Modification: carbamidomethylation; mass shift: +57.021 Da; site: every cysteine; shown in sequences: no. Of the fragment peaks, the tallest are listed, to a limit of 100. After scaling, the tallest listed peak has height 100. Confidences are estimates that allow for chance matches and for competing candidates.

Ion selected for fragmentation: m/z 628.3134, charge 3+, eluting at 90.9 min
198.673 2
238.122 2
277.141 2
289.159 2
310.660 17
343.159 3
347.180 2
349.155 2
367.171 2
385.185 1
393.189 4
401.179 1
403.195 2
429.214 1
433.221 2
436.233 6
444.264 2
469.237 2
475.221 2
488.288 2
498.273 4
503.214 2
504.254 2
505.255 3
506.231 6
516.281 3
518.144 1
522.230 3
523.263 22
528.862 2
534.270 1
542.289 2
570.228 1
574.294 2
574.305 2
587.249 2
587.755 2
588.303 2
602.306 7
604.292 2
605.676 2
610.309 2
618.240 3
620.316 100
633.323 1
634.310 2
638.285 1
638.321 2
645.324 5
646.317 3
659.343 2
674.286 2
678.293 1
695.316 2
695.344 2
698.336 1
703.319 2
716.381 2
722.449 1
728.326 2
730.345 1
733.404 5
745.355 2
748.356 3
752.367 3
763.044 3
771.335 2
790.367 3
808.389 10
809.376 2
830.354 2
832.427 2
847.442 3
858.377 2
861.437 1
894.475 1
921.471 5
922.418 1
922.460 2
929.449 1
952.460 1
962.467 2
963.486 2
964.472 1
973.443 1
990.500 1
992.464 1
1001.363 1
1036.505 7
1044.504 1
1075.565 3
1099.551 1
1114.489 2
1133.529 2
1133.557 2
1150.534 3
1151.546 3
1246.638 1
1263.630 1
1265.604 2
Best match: no peptide assigned

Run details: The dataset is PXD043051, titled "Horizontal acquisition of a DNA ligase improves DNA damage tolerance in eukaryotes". This one is from Adineta vaga. Conditions of this sample: material: whole animal soluble protein extract. Proteins were subjected to digestion with trypsin. Instrument of acquisition: timsTOF Pro.